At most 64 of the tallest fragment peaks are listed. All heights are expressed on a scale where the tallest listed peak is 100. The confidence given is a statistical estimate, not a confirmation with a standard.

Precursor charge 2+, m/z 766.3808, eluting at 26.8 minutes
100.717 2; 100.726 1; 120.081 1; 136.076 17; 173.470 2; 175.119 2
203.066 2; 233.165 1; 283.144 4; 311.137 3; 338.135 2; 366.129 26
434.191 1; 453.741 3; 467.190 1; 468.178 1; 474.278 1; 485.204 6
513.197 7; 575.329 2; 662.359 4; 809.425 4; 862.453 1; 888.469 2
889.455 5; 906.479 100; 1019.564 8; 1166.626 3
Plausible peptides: {"SDYFIPFSTGK(+114.04)R": "99%"}
PTMs: a diglycine remnant of ubiquitin on K11 | Calculated monoisotopic mass: 1530.7467 Da | Error: +0.2 ppm | Matched intensity: 95% | Backbone bonds with an ion: 9 of 11 | Source protein: Cytochrome P450 2C37 (Cyp2c37, P56654) | Organism: Mus musculus | Stretches of unproven order: S1-D2, G10-K11
Peak labels:
| m/z | ion |
|---|---|
| 120.081 | imm(F) |
| 136.076 | imm(Y) |
| 175.119 | y1 |
| 203.066 | b2 |
| 283.144 | int YF-CO |
| 311.137 | int YF |
| 338.135 | a3 |
| 366.129 | b3 |
| 453.741 | y7++ |
| 474.278 | y3 |
| 485.204 | a4 |
| 513.197 | b4 |
| 575.329 | y4 |
| 662.359 | y5 |
| 809.425 | y6 |
| 888.469 | y7-H2O |
| 889.455 | y7-NH3 |
| 906.479 | y7 |
| 1019.564 | y8 |
| 1166.626 | y9 |

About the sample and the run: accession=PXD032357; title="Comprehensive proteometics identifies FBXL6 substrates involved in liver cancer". In terms of species, the sample is from Mus musculus. Sample conditions: material: liver tissue; health: normal tissue. Peptides were generated by digestion with trypsin. The peptide ions were fragmented by HCD; the mass spectrometer was Orbitrap Fusion.